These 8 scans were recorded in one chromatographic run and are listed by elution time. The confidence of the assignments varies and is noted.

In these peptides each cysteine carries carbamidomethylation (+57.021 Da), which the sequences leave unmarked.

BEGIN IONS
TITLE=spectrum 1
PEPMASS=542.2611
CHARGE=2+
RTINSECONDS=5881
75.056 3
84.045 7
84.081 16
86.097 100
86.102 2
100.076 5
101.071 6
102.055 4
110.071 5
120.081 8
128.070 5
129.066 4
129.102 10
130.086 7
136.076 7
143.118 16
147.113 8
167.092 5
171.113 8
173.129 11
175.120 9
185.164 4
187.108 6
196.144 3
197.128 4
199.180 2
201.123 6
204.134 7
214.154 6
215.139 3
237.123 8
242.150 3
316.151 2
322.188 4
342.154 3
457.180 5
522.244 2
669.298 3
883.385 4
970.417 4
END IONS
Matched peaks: {"84.045": "imm E-18", "86.097": "imm L/I", "102.055": "imm E", "120.081": "imm F", "173.129": "a2", "175.120": "y1", "201.123": "b2", "316.151": "b3", "322.188": "y2", "522.244": "y3-18", "669.298": "y4", "883.385": "y6", "970.417": "y7"}
Rank 1: LSDVEW(diox)FR
P(correct): 75%
Not ruled out: something unlisted, probability 25%

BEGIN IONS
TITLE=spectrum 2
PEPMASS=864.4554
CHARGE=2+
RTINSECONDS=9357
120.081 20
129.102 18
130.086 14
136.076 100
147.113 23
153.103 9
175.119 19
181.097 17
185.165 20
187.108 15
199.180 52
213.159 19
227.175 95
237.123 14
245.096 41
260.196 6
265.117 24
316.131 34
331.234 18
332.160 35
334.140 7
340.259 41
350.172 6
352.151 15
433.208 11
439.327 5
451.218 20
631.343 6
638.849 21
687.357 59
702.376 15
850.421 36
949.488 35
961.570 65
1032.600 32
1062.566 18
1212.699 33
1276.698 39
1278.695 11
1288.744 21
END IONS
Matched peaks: {"129.102": "y1-18", "130.086": "y1-17", "136.076": "imm Y", "147.113": "y1", "187.108": "b2", "260.196": "y2", "316.131": "int(PM(ox)A)", "331.234": "y3", "332.160": "b3-18", "334.140": "int(SYT-18)", "350.172": "b3", "352.151": "int(SYT)", "433.208": "b4-18", "451.218": "b4", "631.343": "int(PGSYLI)", "638.849": "y12^2", "961.570": "y9", "1032.600": "y10", "1212.699": "y12-64", "1276.698": "y12"}
Rank 1: VSYTPM(ox)APGSYLIAIK as its M+1 isotope
P(correct): 95%
Not ruled out: none close

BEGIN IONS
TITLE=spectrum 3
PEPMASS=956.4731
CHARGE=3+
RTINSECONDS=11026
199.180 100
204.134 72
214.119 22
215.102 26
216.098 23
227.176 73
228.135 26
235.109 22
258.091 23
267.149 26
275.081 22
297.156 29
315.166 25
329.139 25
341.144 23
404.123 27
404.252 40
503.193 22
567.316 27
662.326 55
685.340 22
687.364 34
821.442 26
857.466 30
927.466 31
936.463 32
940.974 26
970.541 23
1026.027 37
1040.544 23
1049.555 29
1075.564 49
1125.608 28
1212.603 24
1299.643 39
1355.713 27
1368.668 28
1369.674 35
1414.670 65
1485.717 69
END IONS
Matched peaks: {"215.102": "b2", "329.139": "b3", "857.466": "y7", "940.974": "y16^2", "970.541": "y8", "1026.027": "y18^2", "1075.564": "y19^2", "1355.713": "y11"}
Rank 1: DVNCEVVAVSVDSHFTHLAWINTPR as its M+1 isotope
P(correct): 90%
Not ruled out: none close

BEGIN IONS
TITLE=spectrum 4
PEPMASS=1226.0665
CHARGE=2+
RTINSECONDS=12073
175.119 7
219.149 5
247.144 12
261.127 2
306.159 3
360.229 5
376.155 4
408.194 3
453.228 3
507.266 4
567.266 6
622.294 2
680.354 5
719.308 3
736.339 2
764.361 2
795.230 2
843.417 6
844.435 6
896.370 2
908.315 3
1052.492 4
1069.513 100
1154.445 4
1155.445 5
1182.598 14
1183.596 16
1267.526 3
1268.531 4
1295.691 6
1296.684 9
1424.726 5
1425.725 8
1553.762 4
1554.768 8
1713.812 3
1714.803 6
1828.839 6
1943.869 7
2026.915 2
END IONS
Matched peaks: {"175.119": "y1", "219.149": "a2", "247.144": "b2", "261.127": "int(IM(ox))", "306.159": "y2", "360.229": "b3", "376.155": "int(IM(ox)D)", "408.194": "int(FIM(ox))", "453.228": "y3", "507.266": "b4", "567.266": "y4", "622.294": "b5", "680.354": "y5", "719.308": "b6-17", "736.339": "b6", "764.361": "int(PEYLNF)", "843.417": "y6", "896.370": "b7", "1052.492": "y8-17", "1069.513": "y8", "1154.445": "b9", "1155.445": "b9 M+1", "1182.598": "y9", "1183.596": "y9 M+1", "1267.526": "b10", "1268.531": "b10 M+1", "1295.691": "y10", "1296.684": "y10 M+1", "1424.726": "y11", "1425.725": "y11 M+1", "1553.762": "y12", "1554.768": "y12 M+1", "1713.812": "y13", "1714.803": "y13 M+1"}
Rank 1: VFIM(ox)DNCEELIPEYLNFMR as its M+2 isotope
P(correct): 98%
Not ruled out: none close

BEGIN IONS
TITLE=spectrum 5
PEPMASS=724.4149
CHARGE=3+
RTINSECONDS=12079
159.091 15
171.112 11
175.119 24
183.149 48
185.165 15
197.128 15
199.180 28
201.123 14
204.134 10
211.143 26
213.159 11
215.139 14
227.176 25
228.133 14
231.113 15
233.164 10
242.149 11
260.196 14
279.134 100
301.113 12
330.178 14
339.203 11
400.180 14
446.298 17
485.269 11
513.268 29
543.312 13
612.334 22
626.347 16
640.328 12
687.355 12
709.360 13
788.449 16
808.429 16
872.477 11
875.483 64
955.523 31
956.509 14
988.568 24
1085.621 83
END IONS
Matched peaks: {"183.149": "int(LP-28)", "185.165": "int(VL-28)", "201.123": "int(LS)", "211.143": "int(LP)", "213.159": "int(VL)", "215.139": "y4-17^2", "228.133": "b2", "260.196": "y2", "301.113": "int(NGQ(deam))", "400.180": "int(NGQ(deam)V)", "446.298": "y4", "485.269": "a5", "513.268": "b5", "543.312": "y10^2", "626.347": "b6", "640.328": "int(PLSDQV)", "788.449": "y7", "872.477": "b8", "875.483": "y8", "955.523": "b9-18", "956.509": "b9-17", "988.568": "y9", "1085.621": "y10"}
Rank 1: LNGQ(deam)VLVFTLPLSDQVSVIK
P(correct): 65%
Not ruled out: LN(deam)GQVLVFTLPLSDQVSVIK, probability 30%

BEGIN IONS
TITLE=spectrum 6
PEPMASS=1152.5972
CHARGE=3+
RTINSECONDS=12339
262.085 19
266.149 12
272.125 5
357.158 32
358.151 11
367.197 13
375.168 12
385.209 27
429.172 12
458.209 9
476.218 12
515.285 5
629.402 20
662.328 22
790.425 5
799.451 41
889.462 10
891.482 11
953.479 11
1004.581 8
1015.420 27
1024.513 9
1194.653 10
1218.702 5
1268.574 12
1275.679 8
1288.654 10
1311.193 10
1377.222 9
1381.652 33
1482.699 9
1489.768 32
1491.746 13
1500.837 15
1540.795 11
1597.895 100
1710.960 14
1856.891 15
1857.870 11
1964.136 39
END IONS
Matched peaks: {"262.085": "int(TC)", "357.158": "b3-18", "375.168": "b3", "458.209": "b4-18", "476.218": "b4", "629.402": "y5", "799.451": "y14^2", "891.482": "y7", "1004.581": "y8", "1218.702": "y10", "1275.679": "y24^2", "1311.193": "y25^2", "1489.768": "y28^2", "1500.837": "y13", "1597.895": "y14", "1710.960": "y15", "1856.891": "b18", "1964.136": "y18"}
Rank 1: LTCTPEMAYGATGHPGVIPPNATLLFDVELLR as its M+2 isotope
P(correct): 90%
Not ruled out: none close

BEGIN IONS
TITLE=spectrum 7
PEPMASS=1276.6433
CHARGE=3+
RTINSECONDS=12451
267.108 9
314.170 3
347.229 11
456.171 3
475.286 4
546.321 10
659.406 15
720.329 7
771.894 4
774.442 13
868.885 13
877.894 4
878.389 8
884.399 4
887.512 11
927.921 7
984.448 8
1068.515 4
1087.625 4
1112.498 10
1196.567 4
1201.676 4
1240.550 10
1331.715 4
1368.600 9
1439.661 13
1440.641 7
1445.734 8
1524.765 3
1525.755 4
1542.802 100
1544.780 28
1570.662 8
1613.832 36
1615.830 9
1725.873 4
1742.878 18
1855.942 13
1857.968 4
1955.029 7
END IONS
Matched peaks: {"267.108": "b2", "314.170": "int(LEA)", "347.229": "y3", "720.329": "b14^2", "877.894": "b17-18^2", "878.389": "b17-17^2", "927.921": "b18-17^2", "984.448": "b9", "1112.498": "b10", "1240.550": "b11", "1331.715": "y12", "1368.600": "b13", "1439.661": "b14", "1615.830": "y31-17^2", "1725.873": "y16-18"}
Rank 1: EHPDTGAYLQQGAAMTTVVLEAPDEDSLLDLAKSLK as its M+1 isotope
P(correct): 60%
Not ruled out: something unlisted, probability 40%

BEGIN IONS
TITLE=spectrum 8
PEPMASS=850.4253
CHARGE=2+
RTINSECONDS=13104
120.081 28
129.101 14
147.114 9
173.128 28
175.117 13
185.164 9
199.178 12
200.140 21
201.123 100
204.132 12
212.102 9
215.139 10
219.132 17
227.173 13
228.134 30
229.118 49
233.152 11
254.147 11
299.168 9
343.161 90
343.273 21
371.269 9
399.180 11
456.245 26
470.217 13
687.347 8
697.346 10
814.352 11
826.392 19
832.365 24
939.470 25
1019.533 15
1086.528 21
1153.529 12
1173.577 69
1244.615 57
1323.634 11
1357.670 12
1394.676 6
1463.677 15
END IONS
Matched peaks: {"120.081": "imm F", "200.140": "int(IN-28)", "201.123": "a2", "219.132": "y2", "228.134": "int(IN)", "229.118": "b2", "299.168": "int(NLA)", "343.161": "b3", "456.245": "b4", "826.392": "y8", "939.470": "y9", "1086.528": "y10", "1153.529": "b10", "1173.577": "y11", "1244.615": "y12", "1323.634": "b12", "1394.676": "b13"}
Rank 1: DINLASFIEQVAASLS with a sodium ion in place of a proton (+21.982 Da); the site is not settled
P(correct): 90%
Not ruled out: none close

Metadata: The analysed material came from Taeniopygia guttata. Sample details: run type: fraction series; extract: RIPA buffer protein extract, SDS-PAGE in-gel tryptic digest. Enzyme: trypsin. Instrument: Q Exactive (fragmentation by HCD).